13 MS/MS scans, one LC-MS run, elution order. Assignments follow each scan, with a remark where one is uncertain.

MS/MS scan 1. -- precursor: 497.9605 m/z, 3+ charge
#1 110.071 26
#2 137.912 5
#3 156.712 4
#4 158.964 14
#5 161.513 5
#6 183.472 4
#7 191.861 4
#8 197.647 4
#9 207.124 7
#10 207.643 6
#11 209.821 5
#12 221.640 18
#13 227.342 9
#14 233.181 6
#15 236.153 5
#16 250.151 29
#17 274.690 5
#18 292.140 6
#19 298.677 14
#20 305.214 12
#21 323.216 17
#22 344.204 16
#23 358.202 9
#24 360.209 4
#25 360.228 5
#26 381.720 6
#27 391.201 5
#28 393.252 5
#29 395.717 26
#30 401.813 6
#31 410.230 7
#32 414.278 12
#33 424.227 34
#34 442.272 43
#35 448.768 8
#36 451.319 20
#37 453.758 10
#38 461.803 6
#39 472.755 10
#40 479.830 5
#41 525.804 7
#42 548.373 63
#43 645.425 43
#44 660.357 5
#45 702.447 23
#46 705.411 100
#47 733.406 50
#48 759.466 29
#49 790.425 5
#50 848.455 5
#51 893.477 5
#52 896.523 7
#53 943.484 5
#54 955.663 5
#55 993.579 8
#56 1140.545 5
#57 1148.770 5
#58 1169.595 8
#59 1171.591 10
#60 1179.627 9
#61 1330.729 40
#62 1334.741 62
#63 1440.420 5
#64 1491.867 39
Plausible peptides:
1) (+304.21)-HGPHGGPPK(+304.21) (confidence 99%)
Explained intensity: 67%; From protein: IQ motif and SEC7 domain-containing protein 1 (Iqsec1, A0A0G2JUG7)
Identified fragments: {"a4": 705.411, "y2": 548.373, "b4": 733.406, "b1": 442.272, "y3": 645.425, "parent": 1491.867, "b6 2+": 424.227, "b2 2+": 250.151, "y5": 759.466, "imm. H": 110.071, "b5 2+": 395.717, "y4": 702.447, "y1": 451.319, "b1 2+": 221.640, "y3 2+": 323.216, "b3 2+": 298.677, "whole tag": 305.214, "a1": 414.278, "b7 2+": 472.755, "b4-H2O 2+": 358.202, "y6 2+": 448.768, "y7": 993.579, "y8 2+": 525.804, "y6": 896.523, "int GPH": 292.140, "y2 2+": 274.690, "b5": 790.425}

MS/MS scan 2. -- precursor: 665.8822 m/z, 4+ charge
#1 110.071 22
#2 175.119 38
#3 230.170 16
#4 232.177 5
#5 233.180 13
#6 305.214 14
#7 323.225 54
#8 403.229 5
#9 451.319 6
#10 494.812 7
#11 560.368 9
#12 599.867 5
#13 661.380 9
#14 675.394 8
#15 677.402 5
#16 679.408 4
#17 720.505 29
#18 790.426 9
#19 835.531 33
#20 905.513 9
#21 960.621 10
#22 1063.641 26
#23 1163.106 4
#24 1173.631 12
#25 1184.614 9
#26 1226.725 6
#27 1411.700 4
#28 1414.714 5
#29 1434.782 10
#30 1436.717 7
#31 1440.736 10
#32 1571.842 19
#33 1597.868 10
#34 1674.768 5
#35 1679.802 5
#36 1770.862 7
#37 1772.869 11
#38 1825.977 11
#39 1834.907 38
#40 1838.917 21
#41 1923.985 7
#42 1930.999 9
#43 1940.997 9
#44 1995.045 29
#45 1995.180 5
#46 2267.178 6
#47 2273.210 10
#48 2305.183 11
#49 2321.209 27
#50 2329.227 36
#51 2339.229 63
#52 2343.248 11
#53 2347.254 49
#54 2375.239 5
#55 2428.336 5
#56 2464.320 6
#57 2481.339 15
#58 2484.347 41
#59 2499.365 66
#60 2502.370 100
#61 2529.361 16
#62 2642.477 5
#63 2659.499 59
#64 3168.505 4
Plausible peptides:
1) (+304.21)-K(+304.21)NHTHQQDIDDLK(+304.21)R (confidence 50%)
2) (+304.21)-K(+304.21)NHTHQQDLDDLK(+304.21)R (confidence 50%)
Identified fragments for the leading candidate: {"y1": 175.119, "y4": 835.531, "y3": 720.505, "y6": 1063.641, "imm. H": 110.071, "y10": 1571.842, "whole tag": 305.214, "b10": 1825.977, "b8": 1597.868, "y9": 1434.782, "a3": 960.621, "b8-H2O 2+": 790.426, "b11": 1940.997, "parent-H2O 4+": 661.380, "b3 2+": 494.812, "y13": 1923.985, "b5": 1226.725}

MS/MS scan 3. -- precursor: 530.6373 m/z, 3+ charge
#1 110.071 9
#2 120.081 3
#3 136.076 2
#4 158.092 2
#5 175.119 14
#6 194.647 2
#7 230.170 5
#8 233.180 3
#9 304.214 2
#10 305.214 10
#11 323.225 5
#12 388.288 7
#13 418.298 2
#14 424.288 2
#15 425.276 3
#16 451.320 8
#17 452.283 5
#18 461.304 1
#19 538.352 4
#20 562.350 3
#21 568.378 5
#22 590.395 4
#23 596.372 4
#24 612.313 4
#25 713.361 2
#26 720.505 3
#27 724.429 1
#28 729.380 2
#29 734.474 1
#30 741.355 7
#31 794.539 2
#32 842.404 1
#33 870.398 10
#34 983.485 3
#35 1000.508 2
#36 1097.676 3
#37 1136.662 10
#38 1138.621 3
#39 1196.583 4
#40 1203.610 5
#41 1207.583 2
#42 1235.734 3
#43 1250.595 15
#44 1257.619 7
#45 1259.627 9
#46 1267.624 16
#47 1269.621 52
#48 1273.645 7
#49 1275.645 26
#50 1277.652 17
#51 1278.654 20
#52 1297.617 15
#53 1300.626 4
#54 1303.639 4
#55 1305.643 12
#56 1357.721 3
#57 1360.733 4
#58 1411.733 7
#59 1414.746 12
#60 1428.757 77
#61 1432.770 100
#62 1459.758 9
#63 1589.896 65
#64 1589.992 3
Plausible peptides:
1) (+304.21)-FC(+57.02)EEIK(+304.21)R (confidence 90%)
Explained intensity: 22%; From protein: Dpy-19 like C-mannosyltransferase 3 (Dpy19l3, D4A9G5)
Identified fragments: {"parent": 1589.896, "y1": 175.119, "whole tag": 305.214, "b4": 870.398, "b3": 741.355, "b1": 452.283, "b2": 612.313, "y2-NH3": 590.395, "y3": 720.505, "b5": 983.485, "y6": 1138.621, "imm. F": 120.081, "y4 2+": 425.276, "y2 2+": 304.214, "a1": 424.288, "a3": 713.361, "y1-NH3": 158.092, "a4": 842.404}

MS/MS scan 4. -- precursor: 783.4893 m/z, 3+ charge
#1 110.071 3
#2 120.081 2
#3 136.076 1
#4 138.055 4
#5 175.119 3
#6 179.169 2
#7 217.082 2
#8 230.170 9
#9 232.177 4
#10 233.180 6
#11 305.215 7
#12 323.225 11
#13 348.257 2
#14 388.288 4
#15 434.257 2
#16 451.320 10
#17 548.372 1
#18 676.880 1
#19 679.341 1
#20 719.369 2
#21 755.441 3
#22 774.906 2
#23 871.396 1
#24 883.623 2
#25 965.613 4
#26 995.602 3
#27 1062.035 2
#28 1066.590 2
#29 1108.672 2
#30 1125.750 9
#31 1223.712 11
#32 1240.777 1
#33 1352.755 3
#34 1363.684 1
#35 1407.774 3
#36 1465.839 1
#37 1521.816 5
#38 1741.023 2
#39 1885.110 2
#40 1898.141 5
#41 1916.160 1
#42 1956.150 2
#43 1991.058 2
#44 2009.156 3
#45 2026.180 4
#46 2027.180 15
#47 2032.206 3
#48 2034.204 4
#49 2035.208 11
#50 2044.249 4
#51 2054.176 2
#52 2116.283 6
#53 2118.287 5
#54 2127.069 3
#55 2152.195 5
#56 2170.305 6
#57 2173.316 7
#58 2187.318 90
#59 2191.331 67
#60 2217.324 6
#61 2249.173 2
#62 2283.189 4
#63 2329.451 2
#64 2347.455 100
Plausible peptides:
1) (+304.21)-EK(+304.21)ELDELK(+304.21)K(+304.21) (confidence 90%)
Explained intensity: 11%; From protein: Sodium/potassium-transporting ATPase subunit alpha-2 (Atp1a2, P06686)
Identified fragments: {"b5": 1223.712, "y1": 451.320, "y4": 1125.750, "whole tag": 305.215, "b8": 1898.141, "b3": 995.602, "b6": 1352.755, "b1": 434.257, "y2": 883.623, "y5": 1240.777, "b6 2+": 676.880, "b7": 1465.839}

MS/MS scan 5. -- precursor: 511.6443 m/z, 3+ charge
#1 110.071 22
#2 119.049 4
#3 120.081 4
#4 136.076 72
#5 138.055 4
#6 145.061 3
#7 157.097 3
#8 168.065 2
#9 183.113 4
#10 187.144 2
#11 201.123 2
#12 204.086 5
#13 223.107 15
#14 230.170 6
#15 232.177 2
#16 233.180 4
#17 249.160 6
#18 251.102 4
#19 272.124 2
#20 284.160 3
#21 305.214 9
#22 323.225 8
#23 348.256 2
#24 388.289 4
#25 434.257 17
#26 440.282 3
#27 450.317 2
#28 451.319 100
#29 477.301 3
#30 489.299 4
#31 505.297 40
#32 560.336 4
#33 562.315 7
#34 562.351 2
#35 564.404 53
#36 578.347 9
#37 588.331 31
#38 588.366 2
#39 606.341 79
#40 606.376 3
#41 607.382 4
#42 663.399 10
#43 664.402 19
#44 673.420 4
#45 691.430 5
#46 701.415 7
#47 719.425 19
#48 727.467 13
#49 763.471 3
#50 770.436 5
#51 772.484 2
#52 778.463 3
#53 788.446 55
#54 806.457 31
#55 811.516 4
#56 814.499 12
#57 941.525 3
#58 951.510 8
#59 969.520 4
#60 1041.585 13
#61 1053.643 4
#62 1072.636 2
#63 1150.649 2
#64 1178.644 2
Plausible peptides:
1) (+304.21)-EATISYIK(+304.21) (confidence 99%)
Explained intensity: 76%; From protein: Phosphatidylinositol 4,5-bisphosphate 3-kinase catalytic subunit beta isoform (Pik3cb, Q9Z1L0)
Identified fragments: {"y1": 451.319, "b3": 606.341, "imm. Y": 136.076, "b5-H2O": 788.446, "y2": 564.404, "b2": 505.297, "b3-H2O": 588.331, "b5": 806.457, "b4": 719.425, "b1": 434.257, "int SY-CO": 223.107, "y3": 727.467, "y4": 814.499, "whole tag": 305.214, "a3": 578.347, "b6-H2O": 951.510, "b4-H2O": 701.415, "a4": 691.430, "int IS-H2O": 183.113, "int SY": 251.102, "b6": 969.520, "a6": 941.525, "a5": 778.463, "a2": 477.301, "int IS": 201.123}

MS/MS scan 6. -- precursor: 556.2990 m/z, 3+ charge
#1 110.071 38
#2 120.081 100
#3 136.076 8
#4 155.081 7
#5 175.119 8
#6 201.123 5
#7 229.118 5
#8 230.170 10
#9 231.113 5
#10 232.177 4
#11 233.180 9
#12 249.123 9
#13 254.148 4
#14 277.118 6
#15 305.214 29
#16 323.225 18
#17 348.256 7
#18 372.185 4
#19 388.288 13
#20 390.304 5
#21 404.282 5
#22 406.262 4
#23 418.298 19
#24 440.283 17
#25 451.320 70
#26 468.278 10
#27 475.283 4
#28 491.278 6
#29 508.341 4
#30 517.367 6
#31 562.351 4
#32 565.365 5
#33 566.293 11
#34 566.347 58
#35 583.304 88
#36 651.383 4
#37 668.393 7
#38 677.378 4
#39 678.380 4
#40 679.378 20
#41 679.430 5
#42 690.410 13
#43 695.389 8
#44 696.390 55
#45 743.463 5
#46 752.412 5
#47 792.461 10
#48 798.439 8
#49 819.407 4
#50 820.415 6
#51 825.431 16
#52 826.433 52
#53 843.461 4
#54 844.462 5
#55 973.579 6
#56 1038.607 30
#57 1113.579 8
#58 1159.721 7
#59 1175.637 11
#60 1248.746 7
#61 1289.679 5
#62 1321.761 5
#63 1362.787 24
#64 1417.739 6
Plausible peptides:
1) (+304.21)-YDIEFEDK(+304.21) (confidence 99%)
Explained intensity: 53%
Identified fragments: {"imm. F": 120.081, "b2": 583.304, "y1": 451.320, "y2": 566.347, "b3": 696.390, "whole tag": 305.214, "a1": 440.283, "b4": 825.431, "b1": 468.278, "int EF-CO": 249.123, "y3": 695.389, "imm. Y": 136.076, "a3": 668.393, "int EF": 277.118, "int DI-CO": 201.123, "int DI": 229.118, "b3-H2O": 678.380, "y3-H2O": 677.378}

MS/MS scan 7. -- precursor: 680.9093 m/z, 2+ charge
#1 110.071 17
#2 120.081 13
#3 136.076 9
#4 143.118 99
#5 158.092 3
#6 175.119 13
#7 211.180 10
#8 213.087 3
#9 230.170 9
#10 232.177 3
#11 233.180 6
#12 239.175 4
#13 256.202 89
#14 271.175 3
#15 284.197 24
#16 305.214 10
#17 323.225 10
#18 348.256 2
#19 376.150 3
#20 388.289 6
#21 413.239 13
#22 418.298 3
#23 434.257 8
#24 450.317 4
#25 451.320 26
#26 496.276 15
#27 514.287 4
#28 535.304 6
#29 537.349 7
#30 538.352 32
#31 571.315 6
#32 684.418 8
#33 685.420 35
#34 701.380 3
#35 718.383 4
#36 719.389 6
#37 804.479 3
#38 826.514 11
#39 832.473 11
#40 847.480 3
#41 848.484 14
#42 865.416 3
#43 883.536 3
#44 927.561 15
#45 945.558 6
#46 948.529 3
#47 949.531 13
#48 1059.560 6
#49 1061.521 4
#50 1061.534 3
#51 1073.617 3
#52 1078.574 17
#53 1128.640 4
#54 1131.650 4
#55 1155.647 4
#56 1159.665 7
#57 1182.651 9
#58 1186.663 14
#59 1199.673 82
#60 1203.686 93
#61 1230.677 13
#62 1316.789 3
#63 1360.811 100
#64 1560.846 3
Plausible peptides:
1) (+304.21)-ETPSLLQLR (confidence 90%)
Explained intensity: 21%
Identified fragments: {"parent": 1360.811, "y8": 927.561, "y1": 175.119, "b5": 832.473, "y7": 826.514, "whole tag": 305.214, "b1": 434.257, "b6": 945.558, "b4": 719.389, "b2": 535.304, "b7": 1073.617, "y1-NH3": 158.092, "b4-H2O": 701.380, "y2-NH3": 271.175, "a5": 804.479}

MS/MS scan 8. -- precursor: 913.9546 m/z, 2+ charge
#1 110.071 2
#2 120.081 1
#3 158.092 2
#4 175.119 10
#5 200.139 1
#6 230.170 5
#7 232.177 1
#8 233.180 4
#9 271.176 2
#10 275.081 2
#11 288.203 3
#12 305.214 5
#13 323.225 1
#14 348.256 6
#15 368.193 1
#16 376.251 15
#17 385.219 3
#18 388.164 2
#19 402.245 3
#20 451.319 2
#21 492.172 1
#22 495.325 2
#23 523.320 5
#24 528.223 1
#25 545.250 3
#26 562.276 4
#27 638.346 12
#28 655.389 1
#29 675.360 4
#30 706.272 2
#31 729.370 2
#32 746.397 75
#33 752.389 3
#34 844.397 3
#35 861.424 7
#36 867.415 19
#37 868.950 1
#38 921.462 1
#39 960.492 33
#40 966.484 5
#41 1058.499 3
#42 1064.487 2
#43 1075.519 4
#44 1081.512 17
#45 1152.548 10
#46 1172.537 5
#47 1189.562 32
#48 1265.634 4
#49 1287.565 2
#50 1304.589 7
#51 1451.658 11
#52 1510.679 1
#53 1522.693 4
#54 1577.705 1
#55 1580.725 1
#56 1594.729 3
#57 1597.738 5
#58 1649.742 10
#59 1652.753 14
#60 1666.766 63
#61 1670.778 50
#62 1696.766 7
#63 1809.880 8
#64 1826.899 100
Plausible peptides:
1) (+304.21)-AFDNDVDALC(+57.02)NLR (confidence 99%)
Explained intensity: 69%; From protein: Propionyl-CoA carboxylase beta chain, mitochondrial (Pccb, P07633)
Identified fragments: {"parent": 1826.899, "y6": 746.397, "y8": 960.492, "y10": 1189.562, "b5": 867.415, "b7": 1081.512, "b1": 376.251, "b3": 638.346, "y12": 1451.658, "y1": 175.119, "b8": 1152.548, "y11": 1304.589, "y7": 861.424, "a1": 348.256, "b6": 966.484, "whole tag": 305.214, "b2": 523.320, "y10-NH3": 1172.537, "y9": 1075.519, "y4": 562.276, "b9": 1265.634, "y5": 675.360, "y3-NH3": 385.219, "y3": 402.245, "y4-NH3": 545.250, "y2": 288.203, "b4": 752.389, "y7-NH3": 844.397, "y9-NH3": 1058.499, "int C(+57.02)N": 275.081, "int LC(+57.02)N": 388.164, "b7-NH3": 1064.487, "y11-NH3": 1287.565, "y6-NH3": 729.370, "y2-NH3": 271.176, "y1-NH3": 158.092, "a2": 495.325, "int FDND": 492.172, "imm. F": 120.081}

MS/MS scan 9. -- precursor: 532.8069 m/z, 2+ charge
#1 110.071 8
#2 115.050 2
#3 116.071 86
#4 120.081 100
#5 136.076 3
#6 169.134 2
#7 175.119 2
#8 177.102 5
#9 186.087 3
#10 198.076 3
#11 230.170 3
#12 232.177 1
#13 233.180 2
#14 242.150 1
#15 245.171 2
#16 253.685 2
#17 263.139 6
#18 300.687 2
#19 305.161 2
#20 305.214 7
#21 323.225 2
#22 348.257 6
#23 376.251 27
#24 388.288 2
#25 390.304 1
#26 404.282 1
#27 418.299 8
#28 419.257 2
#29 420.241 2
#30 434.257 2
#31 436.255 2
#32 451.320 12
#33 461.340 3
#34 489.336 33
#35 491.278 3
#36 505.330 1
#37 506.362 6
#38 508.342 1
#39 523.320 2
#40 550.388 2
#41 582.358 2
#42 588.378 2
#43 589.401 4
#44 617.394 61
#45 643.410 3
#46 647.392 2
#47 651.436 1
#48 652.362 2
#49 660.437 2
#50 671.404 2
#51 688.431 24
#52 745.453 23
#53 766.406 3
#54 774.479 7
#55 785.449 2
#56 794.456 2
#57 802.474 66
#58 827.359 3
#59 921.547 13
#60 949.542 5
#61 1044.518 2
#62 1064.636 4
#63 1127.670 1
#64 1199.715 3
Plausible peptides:
1) (+304.21)-ALQAGGFP (confidence 99%)
Explained intensity: 81%; From protein: Isoform 3 of Dynamin-1 (Dnm1, P21575-3)
Identified fragments: {"imm. F": 120.081, "y1": 116.071, "b6": 802.474, "b3": 617.394, "b2": 489.336, "b1": 376.251, "b4": 688.431, "b5": 745.453, "a7": 921.547, "whole tag": 305.214, "a6": 774.479, "y2": 263.139, "a1": 348.257, "b7": 949.542, "a3": 589.401, "int AGG": 186.087, "a2": 461.340, "b6-NH3": 785.449, "b4-NH3": 671.404, "a4": 660.437, "int GG": 115.050, "int LQ": 242.150}

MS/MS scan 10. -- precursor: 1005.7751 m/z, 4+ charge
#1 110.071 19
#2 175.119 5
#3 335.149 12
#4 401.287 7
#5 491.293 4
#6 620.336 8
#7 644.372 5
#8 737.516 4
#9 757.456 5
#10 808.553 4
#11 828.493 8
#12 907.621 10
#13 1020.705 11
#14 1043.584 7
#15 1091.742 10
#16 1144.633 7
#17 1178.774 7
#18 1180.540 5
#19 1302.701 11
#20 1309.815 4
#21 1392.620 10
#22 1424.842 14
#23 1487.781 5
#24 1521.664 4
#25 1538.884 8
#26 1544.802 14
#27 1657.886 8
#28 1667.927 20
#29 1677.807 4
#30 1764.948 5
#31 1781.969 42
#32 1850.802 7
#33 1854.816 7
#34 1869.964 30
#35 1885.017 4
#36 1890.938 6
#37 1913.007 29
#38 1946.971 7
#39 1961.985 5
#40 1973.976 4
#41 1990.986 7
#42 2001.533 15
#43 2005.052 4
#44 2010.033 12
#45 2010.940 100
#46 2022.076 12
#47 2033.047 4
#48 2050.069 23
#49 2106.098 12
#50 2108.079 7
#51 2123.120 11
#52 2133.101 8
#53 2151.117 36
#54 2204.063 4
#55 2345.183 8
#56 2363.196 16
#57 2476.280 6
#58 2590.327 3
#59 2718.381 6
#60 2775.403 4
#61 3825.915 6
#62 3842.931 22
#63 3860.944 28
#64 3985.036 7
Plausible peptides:
1) (+304.21)-K(+304.21)AVLASMDNENMHTPDIGGQGTTSQAIQDIIR (confidence 99%)
Explained intensity: 60%; From protein: Isocitrate dehydrogenase [NAD] subunit gamma 1, mitochondrial (Idh3g, P41565)
Identified fragments: {"b11": 1781.969, "b14": 2151.117, "y18": 1869.964, "b12": 1913.007, "b13": 2050.069, "b10": 1667.927, "imm. H": 110.071, "b16": 2363.196, "y15": 1544.802, "b8": 1424.842, "a13": 2022.076, "y12": 1302.701, "b4": 1020.705, "a14": 2123.120, "b3": 907.621, "b5": 1091.742, "b14-H2O": 2133.101, "y16": 1657.886, "b16-H2O": 2345.183, "b9": 1538.884, "y7": 828.493, "y9": 1043.584, "y10": 1144.633, "b6": 1178.774, "y3": 401.287, "y20": 2108.079, "b17": 2476.280, "b20": 2718.381, "y5": 644.372, "y6": 757.456, "y1": 175.119, "b11-NH3": 1764.948, "y14": 1487.781, "b21": 2775.403, "b7": 1309.815, "b1": 737.516, "b2": 808.553, "b13-NH3": 2033.047, "a12": 1885.017, "b19": 2590.327}

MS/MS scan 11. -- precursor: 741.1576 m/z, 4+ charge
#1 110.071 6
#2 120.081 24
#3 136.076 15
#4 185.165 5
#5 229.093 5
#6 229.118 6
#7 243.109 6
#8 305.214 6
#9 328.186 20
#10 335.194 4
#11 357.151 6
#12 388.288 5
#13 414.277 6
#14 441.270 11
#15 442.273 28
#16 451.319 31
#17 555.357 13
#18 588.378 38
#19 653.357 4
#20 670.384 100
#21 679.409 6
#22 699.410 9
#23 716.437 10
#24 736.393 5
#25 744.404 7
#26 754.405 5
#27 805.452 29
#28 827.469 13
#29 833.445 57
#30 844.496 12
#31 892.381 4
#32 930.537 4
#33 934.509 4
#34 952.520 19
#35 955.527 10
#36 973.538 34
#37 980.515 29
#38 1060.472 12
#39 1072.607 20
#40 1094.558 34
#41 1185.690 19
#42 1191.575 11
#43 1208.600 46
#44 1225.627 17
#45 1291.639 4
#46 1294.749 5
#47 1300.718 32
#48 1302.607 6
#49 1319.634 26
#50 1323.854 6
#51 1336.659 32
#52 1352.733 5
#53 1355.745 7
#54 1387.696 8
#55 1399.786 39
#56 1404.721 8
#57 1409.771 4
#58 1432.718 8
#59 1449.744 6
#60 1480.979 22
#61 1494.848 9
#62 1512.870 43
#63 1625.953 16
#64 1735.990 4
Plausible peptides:
1) (+304.21)-HIDYFNNQIIVDLVEQQHK(+304.21) (confidence 99%)
Explained intensity: 85%; From protein: Unconventional myosin-Id (Myo1d, Q63357)
Identified fragments: {"b3": 670.384, "b4": 833.445, "b7": 1208.600, "y10": 1512.870, "y9": 1399.786, "y2": 588.378, "b6": 1094.558, "y5": 973.538, "b8": 1336.659, "y8": 1300.718, "y1": 451.319, "a4": 805.452, "b5": 980.515, "b1": 442.273, "b8-NH3": 1319.634, "imm. F": 120.081, "int IVD": 328.186, "y6": 1072.607, "y7": 1185.690, "a5": 952.520, "y11": 1625.953, "imm. Y": 136.076, "b2": 555.357, "y4-NH3": 827.469, "y4": 844.496, "int IIVD": 441.270, "b7-NH3": 1191.575, "y5-H2O": 955.527, "y3": 716.437, "y3-NH3": 699.410, "y10-H2O": 1494.848, "b9-NH3": 1432.718, "int NQ": 243.109, "whole tag": 305.214, "b9": 1449.744, "imm. H": 110.071, "int NNQ": 357.151, "int ID": 229.118, "a1": 414.277, "int NN": 229.093, "y12-H2O": 1735.990}

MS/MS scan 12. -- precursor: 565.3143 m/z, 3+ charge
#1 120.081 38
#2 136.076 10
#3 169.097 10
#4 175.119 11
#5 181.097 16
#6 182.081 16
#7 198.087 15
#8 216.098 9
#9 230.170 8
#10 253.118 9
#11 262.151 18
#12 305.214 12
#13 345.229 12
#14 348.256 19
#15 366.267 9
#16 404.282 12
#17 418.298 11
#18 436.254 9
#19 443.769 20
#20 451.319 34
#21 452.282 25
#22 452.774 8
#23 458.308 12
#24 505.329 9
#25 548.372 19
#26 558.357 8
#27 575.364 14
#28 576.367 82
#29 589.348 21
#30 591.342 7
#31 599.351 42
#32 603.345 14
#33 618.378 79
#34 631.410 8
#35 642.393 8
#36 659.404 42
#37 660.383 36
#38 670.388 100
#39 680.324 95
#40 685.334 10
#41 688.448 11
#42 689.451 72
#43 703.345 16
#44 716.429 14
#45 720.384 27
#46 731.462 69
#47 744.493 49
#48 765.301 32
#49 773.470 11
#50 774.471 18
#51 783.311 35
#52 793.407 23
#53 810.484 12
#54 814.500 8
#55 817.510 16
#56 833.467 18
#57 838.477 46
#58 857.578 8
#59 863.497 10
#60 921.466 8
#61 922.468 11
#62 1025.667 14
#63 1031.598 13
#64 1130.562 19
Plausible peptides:
1) (+304.21)-MEDIQLAMVIAR (confidence 90%)
Explained intensity: 16%; From protein: Dmx-like 2 (Dmxl2, F1M3W5)
Identified fragments: {"b3": 680.324, "y6": 660.383, "b4": 793.407, "y5": 589.348, "whole tag": 305.214, "y4": 458.308, "y1": 175.119, "y7": 773.470, "b1": 436.254, "b5": 921.466}

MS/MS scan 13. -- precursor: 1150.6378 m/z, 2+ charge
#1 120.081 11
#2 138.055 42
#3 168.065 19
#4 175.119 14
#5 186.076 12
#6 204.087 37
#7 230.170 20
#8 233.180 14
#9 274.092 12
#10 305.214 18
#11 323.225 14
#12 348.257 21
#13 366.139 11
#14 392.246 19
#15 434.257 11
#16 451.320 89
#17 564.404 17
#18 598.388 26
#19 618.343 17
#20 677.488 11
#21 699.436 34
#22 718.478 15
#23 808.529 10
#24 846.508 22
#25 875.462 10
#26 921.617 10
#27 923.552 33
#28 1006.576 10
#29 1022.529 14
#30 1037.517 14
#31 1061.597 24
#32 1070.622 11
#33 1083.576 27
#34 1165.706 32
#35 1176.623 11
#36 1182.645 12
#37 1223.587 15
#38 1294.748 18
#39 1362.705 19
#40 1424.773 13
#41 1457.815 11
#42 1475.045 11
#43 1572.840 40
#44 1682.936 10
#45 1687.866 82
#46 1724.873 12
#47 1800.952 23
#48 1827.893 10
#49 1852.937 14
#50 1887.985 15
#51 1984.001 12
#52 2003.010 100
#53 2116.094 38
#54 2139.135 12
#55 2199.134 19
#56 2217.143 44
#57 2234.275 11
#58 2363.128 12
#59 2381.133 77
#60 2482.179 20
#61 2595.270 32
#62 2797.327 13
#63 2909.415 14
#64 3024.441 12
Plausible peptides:
1) (+304.21)-SPEPEATLTFPFLDK(+304.21) (confidence 90%)
Explained intensity: 15%; From protein: LIM and calponin homology domains 1 (Limch1, A0A8I5XVC5)
Identified fragments: {"y1": 451.320, "y5": 923.552, "b1": 392.246, "whole tag": 305.214, "b3": 618.343, "imm. F": 120.081, "y6": 1070.622, "y12": 1682.936}

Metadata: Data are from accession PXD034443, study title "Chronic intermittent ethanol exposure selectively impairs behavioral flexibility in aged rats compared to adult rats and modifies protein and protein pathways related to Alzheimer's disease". The material is from Rattus norvegicus. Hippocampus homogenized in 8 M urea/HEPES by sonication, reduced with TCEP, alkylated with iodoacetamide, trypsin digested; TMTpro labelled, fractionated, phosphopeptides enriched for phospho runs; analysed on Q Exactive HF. Experimental condition: material: hippocampus; time: aged (70 weeks old at start); tmt mix: ethanol gavage and water gavage rats; fraction: 17. The peptides result from digestion with trypsin. Instrument: Q Exactive HF.